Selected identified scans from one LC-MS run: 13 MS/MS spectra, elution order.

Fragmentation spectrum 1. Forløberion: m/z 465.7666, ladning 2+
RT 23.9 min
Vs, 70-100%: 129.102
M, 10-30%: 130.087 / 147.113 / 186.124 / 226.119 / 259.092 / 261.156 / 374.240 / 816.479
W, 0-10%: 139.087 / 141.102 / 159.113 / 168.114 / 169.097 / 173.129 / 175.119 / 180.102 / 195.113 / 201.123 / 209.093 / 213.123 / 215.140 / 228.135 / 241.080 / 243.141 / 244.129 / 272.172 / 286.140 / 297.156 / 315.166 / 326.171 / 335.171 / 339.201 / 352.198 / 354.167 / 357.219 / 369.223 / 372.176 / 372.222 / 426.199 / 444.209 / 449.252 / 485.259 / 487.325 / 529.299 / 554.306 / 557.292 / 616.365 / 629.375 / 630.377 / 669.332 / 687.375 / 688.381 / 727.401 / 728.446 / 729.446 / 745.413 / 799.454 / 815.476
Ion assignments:
ion	m/z
y1-H2O	129.10
y1-NH3	130.09
y1	147.11
b2-H2O	168.11
b2-NH3	169.10
b2	186.12
y2-NH3	244.13
y2	261.16
b3-H2O	297.16
b3	315.17
int EEI-H2O	354.17
int EEI	372.18
y3	374.24
b4-H2O	426.20
b4	444.21
int EEIL	485.26
y4	487.33
a5	529.30
b5	557.29
y5	616.37
y6-H2O	727.40
y6	745.41
Sequence: GKEEILNK - 99%
Modified residues: none
Calculated mass: 929.5182 Da
Cleavages seen: 6 of 7
Observed mass: 929.519 Da
Order not shown by the fragments: G1-K2
Another precursor seems to contribute: ISVTRPQK, charge 2, m/z 464.78; its peaks: b2 201.12, y3 372.22, y5 629.38, y6 728.45, y7 815.48

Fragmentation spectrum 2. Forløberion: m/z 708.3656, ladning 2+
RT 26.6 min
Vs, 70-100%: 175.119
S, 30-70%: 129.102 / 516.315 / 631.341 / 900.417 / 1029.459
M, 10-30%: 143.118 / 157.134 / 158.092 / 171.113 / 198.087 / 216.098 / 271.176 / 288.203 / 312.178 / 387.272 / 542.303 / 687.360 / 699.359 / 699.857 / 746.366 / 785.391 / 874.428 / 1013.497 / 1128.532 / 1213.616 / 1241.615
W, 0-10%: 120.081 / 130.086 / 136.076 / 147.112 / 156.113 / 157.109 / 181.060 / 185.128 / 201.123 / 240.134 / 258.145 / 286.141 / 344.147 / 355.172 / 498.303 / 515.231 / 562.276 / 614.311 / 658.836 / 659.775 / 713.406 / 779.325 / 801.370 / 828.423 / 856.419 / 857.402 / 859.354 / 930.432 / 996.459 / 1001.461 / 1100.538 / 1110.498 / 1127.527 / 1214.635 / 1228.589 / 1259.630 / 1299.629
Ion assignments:
ion	m/z
a2	143.12
y1-H2O	157.11
y1-NH3	158.09
b2	171.11
y1	175.12
int SQ-H2O	198.09
int SQ	216.10
b3-H2O	240.13
b3	258.15
y2-NH3	271.18
y2	288.20
int DEV	344.15
y3	387.27
y4-H2O	498.30
b9 2+	515.23
y4	516.32
b5	542.30
y5-NH3	614.31
y5	631.34
y11 2+	658.84
prec-H2O 2+	699.36
prec-NH3 2+	699.86
y6	746.37
b7	785.39
y7-H2O	856.42
y7-NH3	857.40
y7	874.43
b8	900.42
a9	1001.46
y8-NH3	1013.50
b9	1029.46
a10	1100.54
b10	1128.53
a11	1213.62
y10-NH3	1228.59
b11	1241.62
y11-NH3	1299.63
Sequence: VASQRQDDEVLR - 99%
Modified residues: none
Calculated mass: 1414.7165 Da
Cleavages seen: 10 of 11
Observed mass: 1414.717 Da
Order not shown by the fragments: Q4-R5

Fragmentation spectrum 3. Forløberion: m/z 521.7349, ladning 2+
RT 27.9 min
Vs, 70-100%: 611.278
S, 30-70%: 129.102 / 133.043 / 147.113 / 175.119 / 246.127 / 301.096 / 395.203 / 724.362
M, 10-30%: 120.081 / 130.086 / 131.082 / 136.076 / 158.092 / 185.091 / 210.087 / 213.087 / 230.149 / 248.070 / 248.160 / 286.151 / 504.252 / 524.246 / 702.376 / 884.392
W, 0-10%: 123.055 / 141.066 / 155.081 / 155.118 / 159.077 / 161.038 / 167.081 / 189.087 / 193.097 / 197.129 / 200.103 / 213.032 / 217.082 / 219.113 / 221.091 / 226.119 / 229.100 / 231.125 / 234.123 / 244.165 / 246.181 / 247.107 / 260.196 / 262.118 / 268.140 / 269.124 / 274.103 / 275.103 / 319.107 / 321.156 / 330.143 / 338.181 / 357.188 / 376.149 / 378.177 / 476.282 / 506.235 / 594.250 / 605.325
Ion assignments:
ion	m/z
a2	131.08
Imm-C(cam)	133.04
Imm-Y	136.08
b2-H2O	141.07
y1-NH3	158.09
b2	159.08
y1	175.12
int SE-CO	189.09
int GY-CO	193.10
int SE	217.08
int GY	221.09
int SC(+57.02)	248.07
int SEG	274.10
b3-H2O	301.10
b3	319.11
y2-NH3	321.16
y2	338.18
y3-NH3	378.18
y3	395.20
y4-H2O	506.24
y4	524.25
y5-NH3	594.25
y5	611.28
y6	724.36
y7	884.39
Sequence: ASC(+57.02)ISEGYR - 99%
Modified residues: carbamidomethylation on C3
Calculated mass: 1041.4549 Da
Cleavages seen: 7 of 8
Observed mass: 1041.455 Da
Order not shown by the fragments: A1-S2

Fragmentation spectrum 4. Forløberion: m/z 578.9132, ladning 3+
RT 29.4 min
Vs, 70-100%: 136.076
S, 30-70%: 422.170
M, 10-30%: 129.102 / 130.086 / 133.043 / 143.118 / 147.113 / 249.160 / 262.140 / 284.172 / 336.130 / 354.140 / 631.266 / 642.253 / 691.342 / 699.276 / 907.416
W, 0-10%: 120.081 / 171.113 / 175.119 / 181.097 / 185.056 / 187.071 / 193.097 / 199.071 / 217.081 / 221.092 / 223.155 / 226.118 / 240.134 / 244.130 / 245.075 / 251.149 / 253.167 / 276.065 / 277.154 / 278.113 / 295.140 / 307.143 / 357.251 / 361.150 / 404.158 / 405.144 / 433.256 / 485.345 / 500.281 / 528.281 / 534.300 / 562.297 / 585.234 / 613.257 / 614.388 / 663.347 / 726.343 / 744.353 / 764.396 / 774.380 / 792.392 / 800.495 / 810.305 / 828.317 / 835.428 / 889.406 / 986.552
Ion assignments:
ion	m/z
y1-H2O	129.10
y1-NH3	130.09
Imm-C(cam)	133.04
Imm-Y	136.08
y1	147.11
int EG	187.07
int GY-CO	193.10
int TD-H2O	199.07
int TD	217.08
int GY	221.09
y2-H2O	244.13
int DE	245.08
a2	249.16
y2	262.14
int C(+57.02)D	276.07
b2	277.15
int GGY	278.11
y3-H2O	404.16
y3-NH3	405.14
y3	422.17
b3	433.26
int LREE	528.28
a4	534.30
b4	562.30
y4	585.23
y5	642.25
a5	663.35
b5	691.34
y6	699.28
a6	764.40
b6-H2O	774.38
b6	792.39
y7-H2O	810.31
y7	828.32
b7-H2O	889.41
b7	907.42
Sequence: YLREETDEGGYC(+57.02)DK - 99%
Modified residues: carbamidomethylation on C12
Calculated mass: 1733.7203 Da
Cleavages seen: 12 of 13
Observed mass: 1733.718 Da
Order not shown by the fragments: Y1-L2

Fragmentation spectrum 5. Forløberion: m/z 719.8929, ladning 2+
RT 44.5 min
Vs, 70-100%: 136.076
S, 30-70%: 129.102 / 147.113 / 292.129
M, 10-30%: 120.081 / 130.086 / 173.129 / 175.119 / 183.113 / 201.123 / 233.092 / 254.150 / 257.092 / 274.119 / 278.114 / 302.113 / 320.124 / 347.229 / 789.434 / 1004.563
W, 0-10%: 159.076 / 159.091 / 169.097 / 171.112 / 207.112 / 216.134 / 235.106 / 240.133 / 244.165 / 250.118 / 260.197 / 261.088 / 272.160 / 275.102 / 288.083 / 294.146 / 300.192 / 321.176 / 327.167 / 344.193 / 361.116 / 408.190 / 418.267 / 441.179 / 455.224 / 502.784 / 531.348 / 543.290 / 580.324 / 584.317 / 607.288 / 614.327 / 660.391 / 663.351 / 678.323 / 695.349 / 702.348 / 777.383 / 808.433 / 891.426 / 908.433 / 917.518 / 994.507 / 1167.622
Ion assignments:
ion	m/z
y1-H2O	129.10
y1-NH3	130.09
Imm-Y	136.08
y1	147.11
int SA	159.08
a2	173.13
b2-H2O	183.11
b2	201.12
int AY-CO	207.11
int SK	216.13
int AY	235.11
a3	244.17
b3-H2O	254.15
y2	260.20
b3	272.16
y3	347.23
y4	418.27
y9 2+	502.78
y5	531.35
y10 2+	584.32
y6	660.39
y12 2+	663.35
y7	789.43
b8	908.43
y9	1004.56
y10	1167.62
Sequence: LSAYSKEEIASLK - 99%
Modified residues: none
Calculated mass: 1437.7715 Da
Cleavages seen: 11 of 12
Observed mass: 1437.771 Da
Order not shown by the fragments: S5-K6

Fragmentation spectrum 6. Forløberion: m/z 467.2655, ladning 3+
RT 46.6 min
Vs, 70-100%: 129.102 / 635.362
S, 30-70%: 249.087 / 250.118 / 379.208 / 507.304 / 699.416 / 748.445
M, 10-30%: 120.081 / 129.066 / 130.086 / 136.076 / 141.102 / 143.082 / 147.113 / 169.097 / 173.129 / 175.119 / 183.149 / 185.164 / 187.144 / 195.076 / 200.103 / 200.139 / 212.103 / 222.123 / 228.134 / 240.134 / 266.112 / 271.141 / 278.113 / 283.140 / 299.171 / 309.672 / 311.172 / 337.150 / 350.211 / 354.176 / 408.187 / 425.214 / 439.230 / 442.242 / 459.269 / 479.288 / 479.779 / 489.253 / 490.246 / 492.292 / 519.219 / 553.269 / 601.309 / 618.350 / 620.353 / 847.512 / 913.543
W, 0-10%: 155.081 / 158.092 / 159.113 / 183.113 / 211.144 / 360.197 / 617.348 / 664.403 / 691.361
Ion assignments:
ion	m/z
Imm-F	120.08
y1-H2O	129.10
y1-NH3	130.09
y1	147.11
b2-NH3	195.08
b2	212.10
int PAA	240.13
b3-NH3	266.11
int AAQ	271.14
b3	283.14
int AQV	299.17
y5-NH3 2+	309.67
int PAAA	311.17
b4-NH3	337.15
b4	354.18
b5-NH3	408.19
b5	425.21
int PAAAQ	439.23
y8-NH3 2+	479.78
int QGFR	489.25
y4	507.30
b6	553.27
y5	635.36
y6	748.45
y7	847.51
Sequence: NPAAAQVIQGFRK - 99%
Modified residues: none
Calculated mass: 1398.7732 Da
Cleavages seen: 9 of 12
Observed mass: 1398.775 Da
Order not shown by the fragments: N1-P2, G10-R12

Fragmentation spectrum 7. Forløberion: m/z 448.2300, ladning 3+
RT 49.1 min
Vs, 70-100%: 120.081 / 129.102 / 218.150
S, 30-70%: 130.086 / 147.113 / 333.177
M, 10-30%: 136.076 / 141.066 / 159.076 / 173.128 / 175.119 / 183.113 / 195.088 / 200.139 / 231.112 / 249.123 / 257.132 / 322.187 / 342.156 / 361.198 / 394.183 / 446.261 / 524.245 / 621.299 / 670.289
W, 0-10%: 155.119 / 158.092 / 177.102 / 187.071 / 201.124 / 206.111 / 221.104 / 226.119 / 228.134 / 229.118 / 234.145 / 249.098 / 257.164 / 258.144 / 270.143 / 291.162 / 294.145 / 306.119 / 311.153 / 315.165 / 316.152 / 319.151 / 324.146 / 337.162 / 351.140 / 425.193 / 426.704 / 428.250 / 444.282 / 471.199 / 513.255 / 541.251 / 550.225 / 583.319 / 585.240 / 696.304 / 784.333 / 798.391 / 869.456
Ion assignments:
ion	m/z
Imm-F	120.08
y1-H2O	129.10
y1-NH3	130.09
y1	147.11
int DA-CO	159.08
int DA	187.07
int HG	195.09
y2-H2O	200.14
y2-NH3	201.12
y2	218.15
int NL	228.13
int LD	229.12
y3-H2O	315.17
y3-NH3	316.15
b3-H2O	319.15
y3	333.18
b3	337.16
int HGF	342.16
b4	394.18
y4-H2O	428.25
y4	446.26
int HGFE	471.20
a5	513.26
b5	541.25
b6	670.29
b7	784.33
Sequence: AQHGFENLLDAK - 99%
Modified residues: none
Calculated mass: 1341.6677 Da
Cleavages seen: 9 of 11
Observed mass: 1341.668 Da
Order not shown by the fragments: A1-H3

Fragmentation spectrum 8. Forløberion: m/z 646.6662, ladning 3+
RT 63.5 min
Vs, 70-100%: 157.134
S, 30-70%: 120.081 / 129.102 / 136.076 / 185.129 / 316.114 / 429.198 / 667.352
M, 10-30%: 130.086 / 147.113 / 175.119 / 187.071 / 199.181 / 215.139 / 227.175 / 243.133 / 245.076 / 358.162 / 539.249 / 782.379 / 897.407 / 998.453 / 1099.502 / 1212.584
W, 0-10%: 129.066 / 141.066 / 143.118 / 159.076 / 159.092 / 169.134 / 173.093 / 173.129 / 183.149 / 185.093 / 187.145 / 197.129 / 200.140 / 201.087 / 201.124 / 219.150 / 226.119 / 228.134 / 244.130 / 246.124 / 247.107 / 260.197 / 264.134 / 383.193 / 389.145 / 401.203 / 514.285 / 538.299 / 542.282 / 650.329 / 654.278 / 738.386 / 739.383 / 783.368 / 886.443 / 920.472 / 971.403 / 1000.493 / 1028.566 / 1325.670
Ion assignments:
ion	m/z
y1-H2O	129.10
y1-NH3	130.09
Imm-Y	136.08
y1	147.11
a2	157.13
b2	185.13
int ADE	316.11
int DEL	358.16
int IADE	429.20
y6-NH3	650.33
y6	667.35
y7	782.38
y8	897.41
y9	998.45
y10	1099.50
y11	1212.58
y12	1325.67
Sequence: AIADELIITTDDGSYGRK - 99%
Modified residues: none
Calculated mass: 1936.9742 Da
Cleavages seen: 9 of 17
Observed mass: 1936.977 Da
Order not shown by the fragments: A1-I2, A3-L6, G13-R17

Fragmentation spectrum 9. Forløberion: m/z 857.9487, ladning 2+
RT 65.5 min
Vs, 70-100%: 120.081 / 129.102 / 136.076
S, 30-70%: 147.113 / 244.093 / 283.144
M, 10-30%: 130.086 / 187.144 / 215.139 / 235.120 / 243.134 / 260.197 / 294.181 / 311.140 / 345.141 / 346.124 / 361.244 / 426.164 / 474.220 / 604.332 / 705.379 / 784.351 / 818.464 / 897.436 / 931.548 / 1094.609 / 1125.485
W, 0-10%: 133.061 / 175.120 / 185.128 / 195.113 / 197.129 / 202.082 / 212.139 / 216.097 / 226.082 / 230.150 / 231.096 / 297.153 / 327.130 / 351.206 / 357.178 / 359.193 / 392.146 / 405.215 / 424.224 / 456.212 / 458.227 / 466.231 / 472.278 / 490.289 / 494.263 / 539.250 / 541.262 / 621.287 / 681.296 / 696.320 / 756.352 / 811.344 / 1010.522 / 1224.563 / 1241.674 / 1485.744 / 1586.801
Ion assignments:
ion	m/z
Imm-F	120.08
y1-H2O	129.10
y1-NH3	130.09
Imm-Y	136.08
y1	147.11
int LT-CO	187.14
int LT-H2O	197.13
b2-H2O	212.14
int LT	215.14
int TN	216.10
int NE-H2O	226.08
b2	230.15
int TE	231.10
int NE	244.09
y2	260.20
int FY-CO	283.14
int FY	311.14
int TNE-H2O	327.13
int TNE	345.14
int TED	346.12
b3	359.19
y3	361.24
int EDF	392.15
int FYI	424.22
int DFY	426.16
b4-H2O	456.21
int LTNE	458.23
y4-H2O	472.28
b4	474.22
y4	490.29
int DFYI	539.25
y5	604.33
b5	621.29
y6	705.38
a6	756.35
b6	784.35
y7	818.46
b7	897.44
y8	931.55
b8	1010.52
y9	1094.61
y10	1241.67
y12	1485.74
y13	1586.80
Sequence: KTEDFYILTNETLK - 99%
Modified residues: none
Calculated mass: 1713.8825 Da
Cleavages seen: 13 of 13
Observed mass: 1713.883 Da
Order not shown by the fragments: none

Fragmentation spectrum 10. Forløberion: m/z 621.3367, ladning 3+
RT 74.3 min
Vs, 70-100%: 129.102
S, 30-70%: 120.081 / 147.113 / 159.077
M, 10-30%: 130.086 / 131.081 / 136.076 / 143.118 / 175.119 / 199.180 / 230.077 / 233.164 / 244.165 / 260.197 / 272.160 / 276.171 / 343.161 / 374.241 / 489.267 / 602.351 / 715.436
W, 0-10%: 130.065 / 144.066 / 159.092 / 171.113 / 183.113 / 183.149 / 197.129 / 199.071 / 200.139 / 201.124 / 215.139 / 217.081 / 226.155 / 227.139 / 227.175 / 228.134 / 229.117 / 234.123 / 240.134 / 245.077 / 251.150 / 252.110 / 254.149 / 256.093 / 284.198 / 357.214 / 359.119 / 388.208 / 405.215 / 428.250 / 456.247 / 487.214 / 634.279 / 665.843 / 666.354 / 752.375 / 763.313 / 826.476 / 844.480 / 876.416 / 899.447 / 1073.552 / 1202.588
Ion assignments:
ion	m/z
Imm-F	120.08
y1-H2O	129.10
y1-NH3	130.09
a2	131.08
int GL-CO	143.12
y1	147.11
b2	159.08
int GL	171.11
int LL-CO	199.18
int NI-CO	200.14
int LD-CO	201.12
int DE-CO	217.08
int LL	227.18
int NI	228.13
int LD	229.12
int ND	230.08
a3	244.17
int DE	245.08
b3-H2O	254.15
y2	260.20
b3	272.16
int FK	276.17
int GLL	284.20
int LDN	343.16
y3-NH3	357.21
int END	359.12
y3	374.24
int FKE	405.22
int LLDN	456.25
int KEND	487.21
y4	489.27
y5	602.35
y11 2+	665.84
y6	715.44
y7-H2O	826.48
y7	844.48
y9	1073.55
y10	1202.59
Sequence: TGLLFKENDELLDNIK - 99%
Modified residues: none
Calculated mass: 1860.9833 Da
Cleavages seen: 12 of 15
Observed mass: 1860.988 Da
Order not shown by the fragments: T1-G2, L4-F5, N8-D9

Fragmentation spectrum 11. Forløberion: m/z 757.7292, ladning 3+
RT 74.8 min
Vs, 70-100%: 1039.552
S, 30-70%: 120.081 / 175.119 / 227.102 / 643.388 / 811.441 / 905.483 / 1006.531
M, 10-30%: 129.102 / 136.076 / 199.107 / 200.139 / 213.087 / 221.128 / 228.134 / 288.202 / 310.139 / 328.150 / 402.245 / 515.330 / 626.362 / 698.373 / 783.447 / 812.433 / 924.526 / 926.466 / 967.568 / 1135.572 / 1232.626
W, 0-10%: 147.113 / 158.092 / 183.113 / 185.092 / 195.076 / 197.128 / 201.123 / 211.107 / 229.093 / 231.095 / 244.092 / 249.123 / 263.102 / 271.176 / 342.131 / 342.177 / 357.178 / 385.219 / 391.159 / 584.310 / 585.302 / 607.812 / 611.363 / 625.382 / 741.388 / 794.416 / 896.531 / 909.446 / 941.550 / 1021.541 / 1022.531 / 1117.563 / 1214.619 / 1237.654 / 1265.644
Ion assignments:
ion	m/z
Imm-F	120.08
y1-NH3	158.09
y1	175.12
int DP-CO	185.09
int PE-CO	199.11
a2	200.14
b2-NH3	211.11
int DP	213.09
int TF-CO	221.13
int PE	227.10
b2	228.13
int NN	229.09
int ET	231.10
int DQ	244.09
int TF	249.12
int FD	263.10
y2-NH3	271.18
y2	288.20
int PET-H2O	310.14
int PET	328.15
int DPE	342.13
b3	342.18
int DQL	357.18
y3-NH3	385.22
int FDQ	391.16
y3	402.25
y4	515.33
y10-H2O 2+	607.81
b5	611.36
y5-NH3	626.36
y5	643.39
y6-NH3	741.39
a7	783.45
b7-NH3	794.42
b7	811.44
a8	896.53
y7	905.48
b8	924.53
b16-H2O 2+	926.47
y8	1006.53
b9-H2O	1021.54
y17 2+	1022.53
b9	1039.55
y9-H2O	1117.56
y9	1135.57
y10-H2O	1214.62
y10	1232.63
a11	1237.65
b11	1265.64
Sequence: INNLRAEIDPETFDQLNIR - 99%
Modified residues: none
Calculated mass: 2270.1655 Da
Cleavages seen: 14 of 18
Observed mass: 2270.166 Da
Order not shown by the fragments: I1-N2, L4-R5, A6-E7, F13-D14

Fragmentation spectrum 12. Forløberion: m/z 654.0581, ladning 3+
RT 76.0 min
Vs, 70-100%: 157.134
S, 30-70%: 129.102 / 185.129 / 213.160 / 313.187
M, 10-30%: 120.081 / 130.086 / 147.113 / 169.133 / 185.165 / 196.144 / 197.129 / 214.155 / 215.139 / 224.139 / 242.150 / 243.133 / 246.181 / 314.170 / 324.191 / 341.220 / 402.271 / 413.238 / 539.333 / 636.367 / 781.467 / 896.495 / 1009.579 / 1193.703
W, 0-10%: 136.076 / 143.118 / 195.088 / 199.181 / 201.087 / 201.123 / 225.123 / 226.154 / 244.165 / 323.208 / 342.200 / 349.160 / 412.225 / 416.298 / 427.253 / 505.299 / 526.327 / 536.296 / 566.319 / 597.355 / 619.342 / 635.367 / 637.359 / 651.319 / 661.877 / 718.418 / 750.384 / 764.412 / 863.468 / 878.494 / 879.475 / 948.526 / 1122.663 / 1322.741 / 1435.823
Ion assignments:
ion	m/z
y1-H2O	129.10
y1-NH3	130.09
y1	147.11
a2	157.13
b2	185.13
int LV-CO	185.17
int HG	195.09
int EA	201.09
int LV	213.16
int IQ-CO	214.16
int LE-CO	215.14
int LE-H2O	225.12
int IQ	242.15
int LE	243.13
y2	246.18
b3	313.19
int LEA	314.17
int VLE-H2O	324.19
int QLV	341.22
int VLE	342.20
y4	402.27
int VLEA	413.24
int LEAL	427.25
y5	539.33
y11 2+	597.36
y12 2+	661.88
y13 2+	718.42
y7	781.47
y8-NH3	879.48
y8	896.50
y9	1009.58
y10	1122.66
y11	1193.70
y12	1322.74
y13	1435.82
Sequence: AIQLVLEALIDKNHGVVK - 99%
Modified residues: none
Calculated mass: 1959.1517 Da
Cleavages seen: 13 of 17
Observed mass: 1959.152 Da
Order not shown by the fragments: A1-I2, L4-V5, K12-N13, G15-V16

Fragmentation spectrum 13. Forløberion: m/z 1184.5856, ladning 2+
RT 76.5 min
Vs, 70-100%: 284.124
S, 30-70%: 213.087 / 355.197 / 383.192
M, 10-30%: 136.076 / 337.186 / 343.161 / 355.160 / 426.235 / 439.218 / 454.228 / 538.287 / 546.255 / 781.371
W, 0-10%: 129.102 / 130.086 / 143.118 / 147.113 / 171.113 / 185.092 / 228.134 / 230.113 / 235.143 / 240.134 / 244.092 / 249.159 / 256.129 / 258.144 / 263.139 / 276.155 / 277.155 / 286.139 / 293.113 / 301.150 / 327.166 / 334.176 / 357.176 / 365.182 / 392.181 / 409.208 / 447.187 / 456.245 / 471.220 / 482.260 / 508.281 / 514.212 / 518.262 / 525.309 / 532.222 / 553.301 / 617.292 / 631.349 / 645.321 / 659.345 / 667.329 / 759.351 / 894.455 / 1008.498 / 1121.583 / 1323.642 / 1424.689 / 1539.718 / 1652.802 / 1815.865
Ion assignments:
ion	m/z
y1-H2O	129.10
y1-NH3	130.09
Imm-Y	136.08
a2	143.12
y1	147.11
b2	171.11
y2-H2O	258.14
y2	276.16
int APD	284.12
int DAV	286.14
int AVY	334.18
int DLN	343.16
int APDA	355.16
a4	355.20
int INE	357.18
b4-H2O	365.18
b4	383.19
int YLD	392.18
a5	426.24
y3	439.22
b5	454.23
int DLNI	456.25
int NINE	471.22
y4	538.29
int PDAVY	546.26
b6	553.30
y5	667.33
y6	781.37
y7	894.46
y8	1008.50
y9	1121.58
y11	1323.64
y12	1424.69
y13	1539.72
y14	1652.80
y15	1815.87
Sequence: VAPDAVYLDTSDLNINEVYEK - 99%
Modified residues: none
Calculated mass: 2367.1482 Da
Cleavages seen: 17 of 20
Observed mass: 2367.157 Da
Order not shown by the fragments: V1-A2, P3-D4, S11-D12

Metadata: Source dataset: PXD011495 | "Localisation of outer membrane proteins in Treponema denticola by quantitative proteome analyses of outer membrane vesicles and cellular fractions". Species sampled: Treponema denticola ATCC 35405. SDS-PAGE for 6 min, in-gel trypsin digestion, Orbitrap (Q Exactive) LC-MS/MS, label-free quantification with MaxQuant. Sample conditions: strain: ATCC 35405. Proteins were cut into peptides with trypsin. Measured on Q Exactive.